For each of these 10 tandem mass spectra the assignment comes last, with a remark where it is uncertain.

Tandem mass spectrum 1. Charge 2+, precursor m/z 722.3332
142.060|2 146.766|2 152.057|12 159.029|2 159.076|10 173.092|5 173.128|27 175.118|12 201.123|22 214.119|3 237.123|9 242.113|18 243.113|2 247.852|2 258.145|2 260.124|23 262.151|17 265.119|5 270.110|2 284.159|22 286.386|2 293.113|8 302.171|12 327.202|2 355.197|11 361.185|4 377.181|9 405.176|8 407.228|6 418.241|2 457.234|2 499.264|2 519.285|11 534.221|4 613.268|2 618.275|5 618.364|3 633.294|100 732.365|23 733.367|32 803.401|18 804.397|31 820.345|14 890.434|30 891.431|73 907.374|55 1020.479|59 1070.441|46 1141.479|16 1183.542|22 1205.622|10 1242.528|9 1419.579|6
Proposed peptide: SLTAYSSDEQGER with an M+1 precursor 90%
Stretches of unproven order: S1-L2, S7-D8, E9-Q10, G11-E12
Assignments: y8 = 907.374, y9 = 1070.441, a2 = 173.128, b3-H2O = 284.159, b2 = 201.123, y10 = 1141.479, y7 = 820.345, y1 = 175.118, b3 = 302.171, b4-H2O = 355.197, y11 = 1242.528, y5 = 618.275, y3 = 361.185

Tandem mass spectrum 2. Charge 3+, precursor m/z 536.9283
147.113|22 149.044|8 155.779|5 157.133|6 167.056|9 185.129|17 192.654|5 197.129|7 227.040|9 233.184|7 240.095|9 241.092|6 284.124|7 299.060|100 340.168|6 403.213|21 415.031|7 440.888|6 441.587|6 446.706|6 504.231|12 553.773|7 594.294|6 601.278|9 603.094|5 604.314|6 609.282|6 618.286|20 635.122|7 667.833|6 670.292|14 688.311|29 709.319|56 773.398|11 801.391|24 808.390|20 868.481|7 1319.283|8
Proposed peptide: RPTMN(deam)SLVDC(cam)VTSK 85%; something else 15%
Precursor mass error: -1.0 ppm; Stretches of unproven order: R1-N5, C10-S13
Assignments: y6 = 709.319, b6 = 688.311, b7 = 801.391, y1 = 147.113, y7 = 808.390, b6-H2O = 670.292, a7 = 773.398, b5 = 601.278, y5 = 594.294

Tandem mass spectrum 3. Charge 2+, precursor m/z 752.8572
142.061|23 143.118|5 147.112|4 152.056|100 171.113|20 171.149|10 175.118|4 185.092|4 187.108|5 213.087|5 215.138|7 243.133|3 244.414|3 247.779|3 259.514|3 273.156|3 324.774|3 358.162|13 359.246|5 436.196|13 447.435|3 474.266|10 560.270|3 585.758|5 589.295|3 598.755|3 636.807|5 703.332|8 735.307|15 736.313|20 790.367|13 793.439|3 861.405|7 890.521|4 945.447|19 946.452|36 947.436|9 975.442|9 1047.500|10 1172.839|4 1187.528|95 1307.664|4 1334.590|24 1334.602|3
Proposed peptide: VAFPDNASNN(deam)DLAR 95%
Precursor mass error: +3.0 ppm; Stretches of unproven order: V1-A2, P4-D5, L12-A13
Assignments: y11 = 1187.528, b2 = 171.113, y7 = 790.367, y4 = 474.266, y9 = 975.442, y6 = 703.332, y8 = 861.405, y11-NH3++ = 585.758, y3 = 359.246, a2 = 143.118, y1 = 175.118, y12 = 1334.602, y5 = 589.295

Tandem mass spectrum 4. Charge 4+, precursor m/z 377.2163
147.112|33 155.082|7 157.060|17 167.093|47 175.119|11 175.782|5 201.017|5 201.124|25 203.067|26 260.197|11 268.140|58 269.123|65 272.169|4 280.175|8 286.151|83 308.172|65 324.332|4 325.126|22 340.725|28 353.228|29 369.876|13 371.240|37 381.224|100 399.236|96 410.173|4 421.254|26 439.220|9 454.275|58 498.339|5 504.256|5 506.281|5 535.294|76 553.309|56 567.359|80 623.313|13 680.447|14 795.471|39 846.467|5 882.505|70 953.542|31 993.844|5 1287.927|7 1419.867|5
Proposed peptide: ERLPGASDIIH(cam)IK 90%
Precursor mass error: -0.1 ppm; Stretches of unproven order: E1-R2, P4-G5
Assignments: b3-H2O = 381.224, b3 = 399.236, b2 = 286.151, y4 = 567.359, b5-H2O = 535.294, y7 = 882.505, internal IH(cam) = 308.172, b2-NH3 = 269.123, y3 = 454.275, b2-H2O = 268.140, b5 = 553.309, y6 = 795.471, a3 = 371.240, y1 = 147.112, y8 = 953.542, y5++ = 340.725, internal IIH(cam) = 421.254, internal SD = 203.067, y5 = 680.447, y10+++ = 369.876, y2 = 260.197, internal IH(cam)-CO = 280.175, internal PG = 155.082

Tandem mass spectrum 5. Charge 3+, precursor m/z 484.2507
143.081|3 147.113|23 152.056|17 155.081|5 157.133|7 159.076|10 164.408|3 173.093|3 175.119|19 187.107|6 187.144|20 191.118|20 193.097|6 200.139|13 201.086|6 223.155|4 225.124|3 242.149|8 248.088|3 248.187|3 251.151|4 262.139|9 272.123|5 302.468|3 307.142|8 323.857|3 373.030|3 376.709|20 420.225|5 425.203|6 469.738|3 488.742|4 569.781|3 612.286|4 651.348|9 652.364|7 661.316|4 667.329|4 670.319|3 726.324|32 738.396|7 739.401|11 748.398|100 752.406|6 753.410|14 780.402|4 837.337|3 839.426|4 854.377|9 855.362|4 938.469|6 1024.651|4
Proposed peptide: IQAAEADFK(cam)LC(cam)K 75%; something else 25%
Assignments: y1 = 147.113, y5++ = 376.709, y2 = 307.142, b2 = 242.149, y5 = 752.406, y7 = 938.469, y3 = 420.225, y9++ = 569.781, y7++ = 469.738, b2-NH3 = 225.124

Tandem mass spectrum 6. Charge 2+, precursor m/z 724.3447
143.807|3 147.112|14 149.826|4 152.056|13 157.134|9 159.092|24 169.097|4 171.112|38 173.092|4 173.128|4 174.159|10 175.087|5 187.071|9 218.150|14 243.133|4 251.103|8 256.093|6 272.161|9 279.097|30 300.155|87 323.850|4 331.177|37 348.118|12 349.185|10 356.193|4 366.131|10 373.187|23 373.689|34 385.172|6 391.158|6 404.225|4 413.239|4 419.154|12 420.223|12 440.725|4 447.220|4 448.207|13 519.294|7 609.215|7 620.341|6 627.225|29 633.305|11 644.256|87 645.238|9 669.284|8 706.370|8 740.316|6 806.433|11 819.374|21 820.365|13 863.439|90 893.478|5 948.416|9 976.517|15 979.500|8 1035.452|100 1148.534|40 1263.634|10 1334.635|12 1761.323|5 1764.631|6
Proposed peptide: LGELSQ(deam)WWNDAK 90%; LGELSQWWN(deam)DAK 10%
Too few site-determining ions to place the modification firmly.
Precursor mass error: -2.1 ppm; Stretches of unproven order: L1-G2, N9-D10
Assignments under the best match: y8 = 1035.452, b3 = 300.155, y9 = 1148.534, b2 = 171.112, W immonium = 159.092, y6 = 819.374, y1 = 147.112, y2 = 218.150, a3 = 272.161, y7 = 948.416, b4 = 413.239, y4 = 447.220

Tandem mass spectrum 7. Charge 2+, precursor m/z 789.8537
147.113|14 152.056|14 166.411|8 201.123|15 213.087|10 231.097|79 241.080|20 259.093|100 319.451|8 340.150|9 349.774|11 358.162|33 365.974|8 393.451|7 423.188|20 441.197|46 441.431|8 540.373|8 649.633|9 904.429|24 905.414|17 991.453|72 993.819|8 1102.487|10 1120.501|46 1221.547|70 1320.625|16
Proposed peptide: EEVTESN(deam)GEVEEVK 75%; something else 25%
Assignments: b2 = 259.093, a2 = 231.097, y9 = 991.453, y11 = 1221.547, y10 = 1120.501, b4-H2O = 441.197, b3 = 358.162, y8 = 904.429, b2-H2O = 241.080, y12 = 1320.625, internal VT = 201.123, y1 = 147.113, y10-H2O = 1102.487, b3-H2O = 340.150

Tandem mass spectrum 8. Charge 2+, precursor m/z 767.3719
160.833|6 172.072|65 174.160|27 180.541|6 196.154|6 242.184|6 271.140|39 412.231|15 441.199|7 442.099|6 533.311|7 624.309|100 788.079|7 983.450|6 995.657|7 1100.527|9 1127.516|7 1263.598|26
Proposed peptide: GNVYTDFIPDHQK 90%
Precursor mass error: +2.1 ppm; Stretches of unproven order: G1-N2, T5-I8, P9-D10, H11-K13
Assignments: y5 = 624.309, b2 = 172.072, b3 = 271.140, y10 = 1263.598, y3 = 412.231, y9 = 1100.527

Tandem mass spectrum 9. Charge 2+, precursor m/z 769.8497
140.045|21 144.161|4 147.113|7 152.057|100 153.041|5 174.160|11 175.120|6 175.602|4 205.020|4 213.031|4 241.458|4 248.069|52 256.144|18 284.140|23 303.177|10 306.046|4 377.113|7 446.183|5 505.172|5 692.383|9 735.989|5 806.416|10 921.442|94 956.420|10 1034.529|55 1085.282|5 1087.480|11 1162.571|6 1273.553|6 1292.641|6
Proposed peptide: SC(cam)EQLN(deam)NFELAGR 95%
Precursor mass error: +1.1 ppm; Stretches of unproven order: S1-C2, F8-L10, A11-G12
Assignments: y8 = 921.442, y9 = 1034.529, b2 = 248.069, y3 = 303.177, y7 = 806.416, y6 = 692.383, b3 = 377.113, y10 = 1162.571, y1 = 175.120, b4 = 505.172

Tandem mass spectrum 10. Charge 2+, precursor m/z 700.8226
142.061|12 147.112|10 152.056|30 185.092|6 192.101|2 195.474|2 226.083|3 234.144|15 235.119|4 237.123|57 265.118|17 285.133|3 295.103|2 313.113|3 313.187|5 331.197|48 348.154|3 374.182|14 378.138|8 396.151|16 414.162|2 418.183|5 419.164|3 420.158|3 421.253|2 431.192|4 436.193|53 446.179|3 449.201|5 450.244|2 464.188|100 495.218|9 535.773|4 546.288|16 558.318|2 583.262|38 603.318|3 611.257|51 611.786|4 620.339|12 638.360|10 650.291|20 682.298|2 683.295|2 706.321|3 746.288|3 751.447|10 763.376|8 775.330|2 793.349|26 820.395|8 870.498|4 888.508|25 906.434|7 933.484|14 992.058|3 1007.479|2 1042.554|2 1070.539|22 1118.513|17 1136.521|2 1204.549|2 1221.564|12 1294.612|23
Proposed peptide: TYT(fo)TISC(cam)PSNTK 45%; TYTT(fo)ISC(cam)PSNTK 40%
Too few site-determining ions to place the modification firmly.
Assignments under the best match: a2 = 237.123, y7 = 793.349, y11++ = 650.291, y10-H2O = 1118.513, b2 = 265.118, y5 = 546.288, y1 = 147.112, y8 = 906.434, y6 = 706.321, y9 = 1007.479, y10 = 1136.521, y7-H2O = 775.330

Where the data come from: Source species: Caenorhabditis elegans. Digestion protease: trypsin. For these measurements the instrument was Q Exactive. Fragment m/z values are singly charged equivalents where a charge could be assigned, and as recorded otherwise.